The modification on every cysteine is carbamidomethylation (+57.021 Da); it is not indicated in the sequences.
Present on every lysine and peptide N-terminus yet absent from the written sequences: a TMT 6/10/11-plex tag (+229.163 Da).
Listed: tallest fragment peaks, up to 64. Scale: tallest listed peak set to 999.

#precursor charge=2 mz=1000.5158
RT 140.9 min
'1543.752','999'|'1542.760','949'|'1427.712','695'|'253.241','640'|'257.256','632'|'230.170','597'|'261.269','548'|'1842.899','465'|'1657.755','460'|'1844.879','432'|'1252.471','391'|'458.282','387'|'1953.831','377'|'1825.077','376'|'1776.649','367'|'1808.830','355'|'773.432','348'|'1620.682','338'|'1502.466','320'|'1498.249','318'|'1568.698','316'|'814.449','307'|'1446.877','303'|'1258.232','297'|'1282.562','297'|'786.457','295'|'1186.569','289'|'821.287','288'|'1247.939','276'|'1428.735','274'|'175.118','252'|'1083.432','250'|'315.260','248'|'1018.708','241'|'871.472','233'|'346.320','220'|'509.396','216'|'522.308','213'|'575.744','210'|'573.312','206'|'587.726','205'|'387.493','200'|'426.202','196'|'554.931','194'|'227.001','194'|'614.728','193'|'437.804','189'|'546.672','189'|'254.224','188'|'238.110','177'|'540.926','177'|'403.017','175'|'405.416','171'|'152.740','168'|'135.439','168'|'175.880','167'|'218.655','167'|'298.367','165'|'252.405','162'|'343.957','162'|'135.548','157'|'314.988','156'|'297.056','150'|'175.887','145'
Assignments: y(14) 13C at 1543.752, y(14) at 1542.760, y(13) at 1427.712, intact tag at 230.170, y(15) at 1657.755, b(2) at 458.282, b(5) at 814.449, a(5) at 786.457, y(11) at 1186.569, y(1) at 175.118, a(1) at 315.260, b(6) at 871.472, b(3) at 573.312
Ranked matches: {"LN[Deamidated]DQLGNNEGELANLR": 0.75}

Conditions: The sample was sourced from Mytilus galloprovincialis. Peptides were generated by digestion with trypsin. Mass spectrometer used: LTQ Orbitrap Elite.